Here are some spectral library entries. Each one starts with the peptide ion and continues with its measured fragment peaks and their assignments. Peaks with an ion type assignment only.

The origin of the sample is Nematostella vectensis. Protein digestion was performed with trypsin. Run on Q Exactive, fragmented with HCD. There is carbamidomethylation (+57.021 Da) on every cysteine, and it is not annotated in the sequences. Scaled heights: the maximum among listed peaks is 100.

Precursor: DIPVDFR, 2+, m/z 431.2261
70.066 60 = immonium P
72.081 10 = immonium V
86.097 73 = immonium L/I
88.040 3 = a(1)
120.081 16 = immonium F
158.092 2 = y(1)-NH3
169.133 28 = internal PV-CO
175.119 9 = y(1)
197.128 10 = internal PV
201.123 100 = a(2)
229.118 7 = b(2)
312.155 8 = internal PVD
317.171 82 = y(5)++
322.187 54 = y(2)
437.214 23 = y(3)
536.282 14 = y(4)
633.335 27 = y(5)
Confidence: secure